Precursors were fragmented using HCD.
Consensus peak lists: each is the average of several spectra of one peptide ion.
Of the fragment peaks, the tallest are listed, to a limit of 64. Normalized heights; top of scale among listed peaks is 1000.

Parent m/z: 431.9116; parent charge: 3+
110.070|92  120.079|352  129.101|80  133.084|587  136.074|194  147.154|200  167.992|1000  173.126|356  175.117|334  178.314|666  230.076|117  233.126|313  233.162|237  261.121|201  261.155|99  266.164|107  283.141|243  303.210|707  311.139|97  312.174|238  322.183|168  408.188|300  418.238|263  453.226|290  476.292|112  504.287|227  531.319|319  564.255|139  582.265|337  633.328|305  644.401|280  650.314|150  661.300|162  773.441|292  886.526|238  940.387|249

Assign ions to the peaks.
{"y1 +R": 175.117, "y2 +K": 303.210, "y3 +D": 418.238, "y4 +L": 531.319, "y4²⁺": 266.164, "y5 +I": 644.401, "y6 +E": 773.441, "y7 +L": 886.526, "b2 +PY": 261.121, "b3 +F": 408.188, "b5 +LE": 650.314, "a2": 233.126, "internal-FL-CO": 233.162, "internal-FL": 261.155, "internal-YF-CO": 283.141, "internal-YF": 311.139, "immonium F": 120.079, "immonium Y": 136.074}

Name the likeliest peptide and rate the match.
1. PYFLEILDKR: 0.99

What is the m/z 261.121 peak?
Peak at m/z 261.121, assigned b2: the first 2 residues (PY), charge 1+.